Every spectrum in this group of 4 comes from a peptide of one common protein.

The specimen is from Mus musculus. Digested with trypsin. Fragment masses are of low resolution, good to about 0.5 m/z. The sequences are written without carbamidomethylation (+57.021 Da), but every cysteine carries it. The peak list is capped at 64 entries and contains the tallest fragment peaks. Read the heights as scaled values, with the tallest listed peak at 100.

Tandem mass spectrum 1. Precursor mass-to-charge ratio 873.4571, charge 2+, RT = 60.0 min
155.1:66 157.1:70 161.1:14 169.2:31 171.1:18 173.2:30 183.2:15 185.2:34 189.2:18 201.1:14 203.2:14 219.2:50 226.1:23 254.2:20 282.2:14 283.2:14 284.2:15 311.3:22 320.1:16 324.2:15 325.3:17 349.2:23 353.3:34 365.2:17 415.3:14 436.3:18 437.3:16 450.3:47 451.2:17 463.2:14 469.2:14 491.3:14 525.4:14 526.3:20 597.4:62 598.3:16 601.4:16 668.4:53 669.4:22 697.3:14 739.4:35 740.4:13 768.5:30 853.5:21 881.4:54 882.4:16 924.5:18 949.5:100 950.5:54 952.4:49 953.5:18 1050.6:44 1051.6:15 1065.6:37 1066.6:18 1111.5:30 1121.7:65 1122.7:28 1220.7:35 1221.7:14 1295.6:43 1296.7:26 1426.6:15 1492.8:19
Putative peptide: GPVGSQVATPLAAFTSDK (confident)
Ion assignments: 155.1 = b2, 226.1 = a3, 254.2 = b3, 283.2 = a4, 311.3 = b4, 349.2 = y3, 450.3 = y4, 451.2 = y4 iso1, 526.3 = b6, 597.4 = y5, 598.3 = y5 iso1, 668.4 = y6, 669.4 = y6 iso1, 739.4 = y7, 740.4 = y7 iso1, 949.5 = y9, 950.5 = y9 iso1, 1050.6 = y10, 1051.6 = y10 iso1, 1121.7 = y11, 1122.7 = y11 iso1, 1220.7 = y12, 1221.7 = y12 iso1, 1492.8 = y15

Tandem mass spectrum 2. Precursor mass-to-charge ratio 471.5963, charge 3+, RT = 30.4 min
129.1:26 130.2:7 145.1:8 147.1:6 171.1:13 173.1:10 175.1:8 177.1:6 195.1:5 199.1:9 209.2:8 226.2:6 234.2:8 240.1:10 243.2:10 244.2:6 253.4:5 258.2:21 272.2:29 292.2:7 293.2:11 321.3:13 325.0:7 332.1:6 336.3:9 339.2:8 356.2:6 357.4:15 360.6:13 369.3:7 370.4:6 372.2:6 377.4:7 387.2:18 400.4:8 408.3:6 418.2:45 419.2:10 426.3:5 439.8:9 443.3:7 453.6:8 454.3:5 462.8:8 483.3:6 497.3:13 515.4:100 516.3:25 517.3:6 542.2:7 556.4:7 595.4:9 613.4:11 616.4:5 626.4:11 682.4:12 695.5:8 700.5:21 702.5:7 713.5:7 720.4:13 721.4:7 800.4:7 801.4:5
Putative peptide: GSLNKLSPTPPSSK (confident)
Ion assignments: 129.1 = y1-18, 145.1 = b2, 147.1 = y1, 234.2 = y2, 258.2 = b3, 321.3 = y3, 357.4 = y7^2, 372.2 = b4, 418.2 = y4, 419.2 = y4 iso1, 483.3 = b5-17, 497.3 = y5-18, 515.4 = y5, 516.3 = y5 iso1, 595.4 = b6-18, 613.4 = b6, 616.4 = y6, 682.4 = b7-18, 700.5 = b7, 713.5 = y7, 800.4 = y8

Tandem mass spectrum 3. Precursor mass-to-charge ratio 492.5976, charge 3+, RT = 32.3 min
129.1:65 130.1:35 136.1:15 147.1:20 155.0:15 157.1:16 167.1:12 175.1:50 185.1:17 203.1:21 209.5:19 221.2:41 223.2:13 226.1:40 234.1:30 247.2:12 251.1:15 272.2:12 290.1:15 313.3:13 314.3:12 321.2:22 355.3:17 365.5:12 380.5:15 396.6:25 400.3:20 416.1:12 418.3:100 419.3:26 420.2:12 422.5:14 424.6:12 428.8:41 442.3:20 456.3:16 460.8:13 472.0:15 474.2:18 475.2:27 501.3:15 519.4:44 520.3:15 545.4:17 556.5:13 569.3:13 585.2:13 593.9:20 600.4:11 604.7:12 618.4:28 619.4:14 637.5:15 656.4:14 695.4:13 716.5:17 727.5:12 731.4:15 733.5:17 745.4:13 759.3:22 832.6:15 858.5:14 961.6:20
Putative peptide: MASPKETLVTPSSK (confident)
Ion assignments: 129.1 = y1-18, 147.1 = y1, 175.1 = a2, 185.1 = b2-18, 203.1 = b2, 234.1 = y2, 272.2 = b3-18, 290.1 = b3, 321.2 = y3, 418.3 = y4, 419.3 = y4 iso1, 501.3 = y5-18, 519.4 = y5, 520.3 = y5 iso1, 545.4 = y10^2, 593.9 = y11^2, 618.4 = y6, 619.4 = y6 iso1, 637.5 = y12^2, 656.4 = b13-18^2, 731.4 = y7, 745.4 = b7, 832.6 = y8, 858.5 = b8, 961.6 = y9

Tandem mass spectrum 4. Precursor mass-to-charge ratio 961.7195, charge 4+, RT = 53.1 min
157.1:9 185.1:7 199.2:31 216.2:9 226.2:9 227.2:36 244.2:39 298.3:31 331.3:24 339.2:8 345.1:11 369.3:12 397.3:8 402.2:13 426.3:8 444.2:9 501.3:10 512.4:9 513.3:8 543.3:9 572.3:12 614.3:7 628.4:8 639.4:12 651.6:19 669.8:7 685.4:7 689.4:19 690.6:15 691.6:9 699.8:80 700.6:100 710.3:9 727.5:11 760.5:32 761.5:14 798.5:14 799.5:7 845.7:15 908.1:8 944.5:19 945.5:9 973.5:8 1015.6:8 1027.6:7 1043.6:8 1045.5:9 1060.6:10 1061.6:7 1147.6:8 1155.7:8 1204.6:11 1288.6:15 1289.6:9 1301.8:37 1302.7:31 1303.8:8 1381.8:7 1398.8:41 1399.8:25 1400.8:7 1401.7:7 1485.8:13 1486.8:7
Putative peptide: LLAVDSGAAPSDDKGSSAVTNELCSPPGSSNVAGTSLSPK (confident)
Ion assignments: 199.2 = a2, 226.2 = y2-18, 227.2 = b2, 244.2 = y2, 298.3 = b3, 331.3 = y3, 397.3 = b4, 426.3 = y4-18, 444.2 = y4, 512.4 = b5, 614.3 = y6-18, 628.4 = a7, 639.4 = b7-17, 651.6 = y14^2, 689.4 = y7, 699.8 = y15^2 or b15^2, 727.5 = b8, 760.5 = y8, 761.5 = y8 iso1, 798.5 = b9, 799.5 = b9 iso1, 944.5 = y19^2, 973.5 = y10, 1043.6 = b22^2 or y11-17, 1060.6 = y11, 1061.6 = y11 iso1, 1147.6 = y12, 1204.6 = y13, 1301.8 = y14, 1302.7 = y14 iso1, 1381.8 = y15-17, 1398.8 = y15, 1399.8 = y15 iso1, 1485.8 = y16, 1486.8 = y16 iso1

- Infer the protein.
  Nascent polypeptide-associated complex subunit alpha, muscle-specific form (Naca, P70670).